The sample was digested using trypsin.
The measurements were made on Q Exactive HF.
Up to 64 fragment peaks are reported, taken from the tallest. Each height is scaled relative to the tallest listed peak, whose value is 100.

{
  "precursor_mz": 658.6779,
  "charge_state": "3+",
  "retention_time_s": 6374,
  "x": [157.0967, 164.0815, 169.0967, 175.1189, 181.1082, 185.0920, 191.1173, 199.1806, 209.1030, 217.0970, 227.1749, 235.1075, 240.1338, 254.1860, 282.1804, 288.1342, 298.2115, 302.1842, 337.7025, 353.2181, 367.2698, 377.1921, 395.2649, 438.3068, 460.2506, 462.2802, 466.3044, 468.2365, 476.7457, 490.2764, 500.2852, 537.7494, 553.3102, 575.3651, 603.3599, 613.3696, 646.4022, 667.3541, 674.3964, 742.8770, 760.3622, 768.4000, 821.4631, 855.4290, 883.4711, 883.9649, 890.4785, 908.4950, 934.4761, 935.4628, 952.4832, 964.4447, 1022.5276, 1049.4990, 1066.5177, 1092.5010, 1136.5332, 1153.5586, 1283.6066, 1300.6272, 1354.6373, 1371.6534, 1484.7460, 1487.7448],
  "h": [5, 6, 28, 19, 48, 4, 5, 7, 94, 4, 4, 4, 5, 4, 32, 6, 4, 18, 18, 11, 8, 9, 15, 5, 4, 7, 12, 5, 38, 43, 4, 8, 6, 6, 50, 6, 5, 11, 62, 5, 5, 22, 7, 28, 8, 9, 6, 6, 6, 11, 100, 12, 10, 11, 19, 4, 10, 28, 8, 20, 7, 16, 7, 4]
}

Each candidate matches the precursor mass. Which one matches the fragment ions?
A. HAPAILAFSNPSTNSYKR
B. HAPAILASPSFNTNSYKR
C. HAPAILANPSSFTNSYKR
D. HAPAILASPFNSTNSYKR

Result: A, HAPAILAFSNPSTNSYKR. Number of matched b and y ions: 23 for A, 16 for B, 16 for C and 17 for D.

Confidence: 99%
Assignments: y1 175.1189, y4 553.3102, y5 667.3541, y6 768.4000, y7 855.4290, y8 952.4832, y8++ 476.7457, y9 1066.5177, y10 1153.5586, y11 1300.6272, y12 1371.6534, y13 1484.7460, y13++ 742.8770, y16++ 883.4711, b2 209.1030, b4 377.1921, b5 490.2764, b6 603.3599, b6++ 302.1842, b7 674.3964, b7++ 337.7025, b8 821.4631, b9 908.4950, y8-H2O 934.4761, y8-NH3 935.4628, y8-NH3++ 468.2365, y9-NH3 1049.4990, y10-NH3 1136.5332, y11-NH3 1283.6066, y12-NH3 1354.6373, b9-H2O 890.4785, a2 181.1082, a5 462.2802, a6 575.3651, a7 646.4022, PS-CO internal 157.0967, AP internal 169.0967, PS internal 185.0920, IL-CO internal 199.1806, FS-H2O internal 217.0970, IL internal 227.1749, FS internal 235.1075, APA internal 240.1338, PAI internal 282.1804, AIL internal 298.2115, APAI internal 353.2181, PAIL internal 395.2649, PAILA internal 466.3044, PAILAF internal 613.3696, y16++ isotope 883.9649